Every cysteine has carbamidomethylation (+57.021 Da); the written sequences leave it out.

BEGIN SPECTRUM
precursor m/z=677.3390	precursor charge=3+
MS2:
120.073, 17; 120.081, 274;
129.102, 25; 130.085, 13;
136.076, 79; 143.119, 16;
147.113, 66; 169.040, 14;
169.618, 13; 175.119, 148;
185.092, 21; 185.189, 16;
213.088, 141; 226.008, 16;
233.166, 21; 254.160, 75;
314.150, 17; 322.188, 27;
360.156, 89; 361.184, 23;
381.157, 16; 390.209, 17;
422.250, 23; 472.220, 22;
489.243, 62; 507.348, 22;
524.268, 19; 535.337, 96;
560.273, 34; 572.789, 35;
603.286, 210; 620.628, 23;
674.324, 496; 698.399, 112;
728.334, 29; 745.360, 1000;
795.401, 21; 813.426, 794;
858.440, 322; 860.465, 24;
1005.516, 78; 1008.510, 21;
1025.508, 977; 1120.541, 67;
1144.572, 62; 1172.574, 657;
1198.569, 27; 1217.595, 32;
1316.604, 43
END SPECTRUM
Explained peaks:
y1	175.119
y3	361.184
y4	489.243
y5	603.286
y6	674.324
y7	745.360
y8	858.440
y9	1005.516
y10	1120.541
y11	1217.595
b2	254.160
b4	422.250
b5	535.337
b6	698.399
b7	813.426
b9	1025.508
b10	1172.574
y4-NH3	472.220
y7-NH3	728.334
internal-DP-CO	185.092
internal-DP	213.088
internal-PDF	360.156
internal-PAIYD	560.273
imm F	120.081
imm Y	136.076
Likeliest peptide: PRPAIYDPDFIAANQADR
Conf.: 0.99
Molecular formula: C90H136N26O28
Calculated monoisotopic mass: 2029.0017 Da
Stretches of unproven order: P1-R2, P3-A4, A16-D17

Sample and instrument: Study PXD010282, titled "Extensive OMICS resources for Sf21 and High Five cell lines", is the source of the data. The study's record names Spodoptera frugiperda and Trichoplusia ni. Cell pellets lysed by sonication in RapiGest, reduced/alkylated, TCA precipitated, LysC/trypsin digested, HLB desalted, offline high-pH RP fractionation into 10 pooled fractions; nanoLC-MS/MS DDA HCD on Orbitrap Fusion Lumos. Conditions of this sample: strain: High Five; material: cells; extract: tryptic peptides, high pH reversed-phase prefractionated; method: MaxQuant Andromeda peak list, HCD FTMS. The peptides result from digestion with trypsin. Fragment peaks have been charge-reduced to 1+ wherever their charge could be determined.